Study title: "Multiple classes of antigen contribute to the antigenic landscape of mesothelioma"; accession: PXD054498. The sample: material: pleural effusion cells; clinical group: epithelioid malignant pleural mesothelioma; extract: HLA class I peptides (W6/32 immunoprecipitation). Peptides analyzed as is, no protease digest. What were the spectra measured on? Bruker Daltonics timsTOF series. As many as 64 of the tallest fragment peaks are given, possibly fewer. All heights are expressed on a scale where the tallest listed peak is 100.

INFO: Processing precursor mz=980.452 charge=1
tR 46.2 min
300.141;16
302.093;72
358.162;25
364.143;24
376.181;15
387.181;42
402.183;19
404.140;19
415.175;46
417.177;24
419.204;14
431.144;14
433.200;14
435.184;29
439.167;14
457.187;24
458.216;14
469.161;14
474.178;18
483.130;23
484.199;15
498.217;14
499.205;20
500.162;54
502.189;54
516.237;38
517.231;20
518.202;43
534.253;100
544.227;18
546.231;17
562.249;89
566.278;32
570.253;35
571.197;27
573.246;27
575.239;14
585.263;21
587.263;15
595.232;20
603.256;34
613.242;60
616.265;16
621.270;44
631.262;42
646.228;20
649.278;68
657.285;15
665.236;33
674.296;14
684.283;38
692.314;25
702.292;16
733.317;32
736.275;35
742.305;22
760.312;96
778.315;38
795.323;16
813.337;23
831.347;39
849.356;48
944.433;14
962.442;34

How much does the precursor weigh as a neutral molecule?
979.445 Da, which is the difference m/z − 1.00728 multiplied by 1.

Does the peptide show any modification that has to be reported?
No, nothing to report.

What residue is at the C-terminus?
Leucine or isoleucine (L/I)

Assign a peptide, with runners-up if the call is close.
GEDLFSEAL
P(correct): 98%

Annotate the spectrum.
302.09 (b_3), 358.16 (internal EDL), 364.14 (internal FSE), 376.18 (internal DLF), 387.18 (a_4), 415.18 (b_4), 419.20 (y_4), 435.18 (internal FSEA), 534.25 (a_5), 544.23 (b_5-H2O), 562.25 (b_5), 566.28 (y_5), 631.26 (b_6-H2O), 649.28 (b_6), 760.31 (b_7-H2O), 778.32 (b_7), 831.35 (b_8-H2O), 849.36 (b_8), 962.44 (p-H2O)

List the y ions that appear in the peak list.
y4 and y5.

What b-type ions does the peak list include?
b3, b4, b5, b6, b7 and b8.

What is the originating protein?
GH3 domain-containing protein (GHDC, Q8N2G8), residues 398 to 406.